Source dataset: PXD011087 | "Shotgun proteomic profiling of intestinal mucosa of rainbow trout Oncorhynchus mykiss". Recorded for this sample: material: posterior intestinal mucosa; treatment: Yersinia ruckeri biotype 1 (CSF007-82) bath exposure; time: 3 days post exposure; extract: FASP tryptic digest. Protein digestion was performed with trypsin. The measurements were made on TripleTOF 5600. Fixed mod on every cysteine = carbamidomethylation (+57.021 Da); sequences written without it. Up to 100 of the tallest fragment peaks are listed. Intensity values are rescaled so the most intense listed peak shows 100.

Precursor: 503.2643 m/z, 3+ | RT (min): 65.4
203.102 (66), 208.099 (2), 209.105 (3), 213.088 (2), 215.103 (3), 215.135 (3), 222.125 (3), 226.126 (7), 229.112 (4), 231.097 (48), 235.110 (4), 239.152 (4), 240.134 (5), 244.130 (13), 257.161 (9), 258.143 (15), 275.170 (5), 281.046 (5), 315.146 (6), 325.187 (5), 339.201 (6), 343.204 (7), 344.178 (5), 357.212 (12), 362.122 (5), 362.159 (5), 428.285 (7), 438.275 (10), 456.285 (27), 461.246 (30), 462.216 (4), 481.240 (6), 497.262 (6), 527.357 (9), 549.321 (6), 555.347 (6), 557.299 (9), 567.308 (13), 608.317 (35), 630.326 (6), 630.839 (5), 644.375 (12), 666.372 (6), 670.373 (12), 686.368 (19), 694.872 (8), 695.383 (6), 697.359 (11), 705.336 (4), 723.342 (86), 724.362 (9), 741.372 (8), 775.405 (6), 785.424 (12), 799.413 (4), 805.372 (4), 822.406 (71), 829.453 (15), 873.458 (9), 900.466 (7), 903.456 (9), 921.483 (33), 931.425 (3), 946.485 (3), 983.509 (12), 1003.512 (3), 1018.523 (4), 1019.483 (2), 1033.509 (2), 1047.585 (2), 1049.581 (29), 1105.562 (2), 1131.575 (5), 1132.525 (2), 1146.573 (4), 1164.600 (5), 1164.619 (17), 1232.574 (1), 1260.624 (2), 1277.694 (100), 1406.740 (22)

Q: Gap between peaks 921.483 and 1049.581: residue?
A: Spacing 128.098 -> lysine (K), residue mass 128.095.

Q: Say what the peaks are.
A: y2 (275.170); y3 (461.246); y4 (608.317); y5 (723.342); y6 (822.406); y7 (921.483); y8 (1049.581); y9 (1164.600); y10 (1277.694); y11 (1406.740); b2 (231.097); b3 (344.178); b6 (686.368); b8 (900.466); y2-18 (257.161); y2-17 (258.143); y5-18 (705.336); y7-18 (903.456); y9-18 (1146.573); y10-17^2+ (630.839); y11-18^2+ (694.872); b2-18 (213.088); a2 (203.102); precursor-18^3+ (497.262); internal VD (215.103); internal DK (244.130); internal WQ (315.146); internal LDK (357.212)

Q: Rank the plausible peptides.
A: TELDKVVDFWQK
How sure: high, 99%
Close rivals: none

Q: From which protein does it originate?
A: N-acylglucosamine 2-epimerase (A0A8K9UV11), residues 15 to 26; number of other genes with the same peptide: 4.